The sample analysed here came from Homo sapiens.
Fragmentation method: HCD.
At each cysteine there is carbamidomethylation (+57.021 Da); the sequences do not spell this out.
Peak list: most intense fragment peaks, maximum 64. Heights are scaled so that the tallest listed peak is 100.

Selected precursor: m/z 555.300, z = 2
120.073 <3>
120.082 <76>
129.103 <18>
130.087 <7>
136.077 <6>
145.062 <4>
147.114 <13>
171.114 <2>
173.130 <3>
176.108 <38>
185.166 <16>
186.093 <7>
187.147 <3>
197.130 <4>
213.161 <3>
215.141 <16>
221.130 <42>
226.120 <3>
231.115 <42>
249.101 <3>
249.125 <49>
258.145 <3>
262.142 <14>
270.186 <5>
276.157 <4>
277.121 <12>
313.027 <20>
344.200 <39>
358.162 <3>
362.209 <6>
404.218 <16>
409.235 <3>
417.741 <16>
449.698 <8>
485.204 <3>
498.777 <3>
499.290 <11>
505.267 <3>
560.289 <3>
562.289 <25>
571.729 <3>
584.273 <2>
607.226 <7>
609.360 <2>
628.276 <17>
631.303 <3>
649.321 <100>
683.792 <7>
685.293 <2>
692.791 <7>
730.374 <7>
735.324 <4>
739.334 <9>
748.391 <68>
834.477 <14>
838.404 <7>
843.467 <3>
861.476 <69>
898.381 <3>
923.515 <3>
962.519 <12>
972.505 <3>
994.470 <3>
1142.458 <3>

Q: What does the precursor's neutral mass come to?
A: Evaluating 2 × (m/z − 1.00728) gives 1108.585 Da.

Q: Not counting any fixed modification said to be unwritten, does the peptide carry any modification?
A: No, nothing to report.

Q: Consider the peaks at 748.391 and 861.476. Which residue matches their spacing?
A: The interval measures 113.085 and matches leucine or isoleucine (L/I), residue mass 113.084.

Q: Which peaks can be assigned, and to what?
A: y1 at 147.114; y2 at 276.157; y4 at 404.218; y5 at 505.267; y6 at 562.289; y7 at 649.321; y8 at 748.391; y9 at 861.476; y10 at 962.519; b2 at 249.125; b3 at 362.209; y1-H2O at 129.103; y1-NH3 at 130.087; y2-H2O at 258.145; y8-H2O at 730.374; y9-H2O at 843.467; b2-H2O at 231.115; b3-H2O at 344.200; a2 at 221.130; int(SG) at 145.062; int(LV-CO) at 185.166; int(TL-CO) at 187.147; int(TL-H2O) at 197.130; int(LV) at 213.161; int(TL) at 215.141; imm F at 120.082

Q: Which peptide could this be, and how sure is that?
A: FTLVSGTGAEK
Estimated confidence: 99%

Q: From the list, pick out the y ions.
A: y1, y2, y4, y5, y6, y7, y8, y9 and y10.

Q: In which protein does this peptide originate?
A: WAP four-disulfide core domain protein 2 (WFDC2, Q14508), residues 22 to 32.

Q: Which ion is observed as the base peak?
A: Assignment for m/z 649.321: y7, i.e. the last 7 residues (SGTGAEK), charge 1+.

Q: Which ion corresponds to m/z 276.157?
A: The signal at m/z 276.157 is annotated y2: the last 2 residues (EK), charge 1+.